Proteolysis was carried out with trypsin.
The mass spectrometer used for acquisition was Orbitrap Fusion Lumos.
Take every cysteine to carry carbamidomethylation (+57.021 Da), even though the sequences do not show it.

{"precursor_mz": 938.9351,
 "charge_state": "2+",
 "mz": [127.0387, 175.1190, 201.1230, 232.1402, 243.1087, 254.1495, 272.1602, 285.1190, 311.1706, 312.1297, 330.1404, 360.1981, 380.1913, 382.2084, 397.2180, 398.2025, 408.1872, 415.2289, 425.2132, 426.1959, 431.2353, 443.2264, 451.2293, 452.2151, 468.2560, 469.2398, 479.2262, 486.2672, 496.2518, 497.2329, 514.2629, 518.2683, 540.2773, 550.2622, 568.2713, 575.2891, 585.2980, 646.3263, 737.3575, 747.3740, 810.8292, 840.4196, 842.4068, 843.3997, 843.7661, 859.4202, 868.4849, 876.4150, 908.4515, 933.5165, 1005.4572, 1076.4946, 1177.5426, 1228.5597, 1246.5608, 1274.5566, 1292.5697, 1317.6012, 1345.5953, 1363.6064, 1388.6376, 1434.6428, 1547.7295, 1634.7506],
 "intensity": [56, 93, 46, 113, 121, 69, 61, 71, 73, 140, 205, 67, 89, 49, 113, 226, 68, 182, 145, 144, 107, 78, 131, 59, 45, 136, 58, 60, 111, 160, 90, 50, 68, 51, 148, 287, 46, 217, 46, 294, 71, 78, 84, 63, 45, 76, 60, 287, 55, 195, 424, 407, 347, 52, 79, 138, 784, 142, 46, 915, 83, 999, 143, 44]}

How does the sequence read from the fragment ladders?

The neutral mass is 1875.856 Da for the 2+ precursor at m/z 938.9351.

y series from the C-terminal end, starting value H2O + H+ (19.018):
y1 175.1190: +156.1012 = R
y2 232.1402: +57.0212 = G
y3 360.1981: +128.0579 = Q
y4 431.2353: +71.0372 = A
y5 518.2683: +87.0330 = S
y6 575.2891: +57.0208 = G
y7 646.3263: +71.0372 = A
y8 747.3740: +101.0477 = T
y9 876.4150: +129.0410 = E
y10 1005.4572: +129.0422 = E
y11 1076.4946: +71.0374 = A
y12 1177.5426: +101.0480 = T
y13 1292.5697: +115.0271 = tentatively D
y14 1363.6064: +71.0367 = A
y15 1434.6428: +71.0364 = A
y16 1547.7295: +113.0867 = L/I
y17 1634.7506: +87.0211 = S
From the last y ion up to MH+: 242.11 = a gap, perhaps E + L/I, or N + Q

b ions read from the N-terminal end; the starting point is a proton (1.007):
b 243.1087: +242.1014 = a gap, perhaps N + Q
b 330.1404: +87.0317 = S
b 443.2264: +113.0860 = L/I
b 514.2629: +71.0365 = A
b 585.2980: +71.0351 = A

Sequence with mass gaps: [242.1014 Da]SLAA[115.0271 Da]TAEETAGSAQGR. L stands for leucine or isoleucine, which have the same mass.

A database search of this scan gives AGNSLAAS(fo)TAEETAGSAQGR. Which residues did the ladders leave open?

242.1014 = AGN (calculated 242.102)
115.0271 = S(fo) (calculated 115.027)
Peptide mass: 1875.856 Da (calculated).

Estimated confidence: high, 90%
Fragment ions:
| m/z | ion |
|---|---|
| 1434.6428 | y15 |
| 1363.6064 | y14 |
| 1292.5697 | y13 |
| 1005.4572 | y10 |
| 1076.4946 | y11 |
| 1177.5426 | y12 |
| 747.3740 | y8 |
| 575.2891 | y6 |
| 876.4150 | y9 |
| 646.3263 | y7 |
| 330.1404 | b4 |
| 415.2289 | a5 |
| 497.2329 | b6-NH3 |
| 568.2713 | b7-NH3 |
| 425.2132 | b5-H2O |
| 426.1959 | b5-NH3 |
| 1547.7295 | y16 |
| 312.1297 | b4-H2O |
| 1274.5566 | y13-H2O |
| 243.1087 | b3 |
| 232.1402 | y2 |
| 496.2518 | b6-H2O |
| 431.2353 | y4 |
| 175.1190 | y1 |
| 514.2629 | b6 |
| 443.2264 | b5 |
| 254.1495 | int. SLA-H2O |
| 360.1981 | y3 |
| 272.1602 | int. SLA |
| 486.2672 | a6 |
| 518.2683 | y5 |
| 585.2980 | b7 |
| 201.1230 | int. SL |
| 1345.5953 | y14-H2O |
| 1634.7506 | y17 |